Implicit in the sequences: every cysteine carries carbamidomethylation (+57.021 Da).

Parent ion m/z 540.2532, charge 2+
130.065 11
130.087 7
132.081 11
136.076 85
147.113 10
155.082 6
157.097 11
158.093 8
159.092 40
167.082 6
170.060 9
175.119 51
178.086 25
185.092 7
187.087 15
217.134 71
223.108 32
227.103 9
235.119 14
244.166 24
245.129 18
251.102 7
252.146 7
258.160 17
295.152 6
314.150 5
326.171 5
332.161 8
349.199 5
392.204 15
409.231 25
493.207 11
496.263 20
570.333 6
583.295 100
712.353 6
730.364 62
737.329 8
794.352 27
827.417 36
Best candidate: VWGPFCGEK
Probability: 90%
Modifications: only the fixed ones; Error: +1.2 ppm; Protein's organism: Equus caballus; Stretches of unproven order: V1-W2, P4-F5, C6-E8
Peak annotations: 130.087 is y1-NH3; 147.113 is y1; 159.092 is Imm-W; 258.160 is a2; 493.207 is y4; 737.329 is y6; 794.352 is y7

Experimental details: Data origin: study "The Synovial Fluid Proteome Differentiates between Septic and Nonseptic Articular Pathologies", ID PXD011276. Organism of origin: Equus caballus. Sample details: material: synovial fluid; health: osteoarthritis; extract: ProteoMiner low-abundance protein enrichment, on-bead tryptic digest. Protein cleavage by trypsin. Mass spectrometer used: Q Exactive.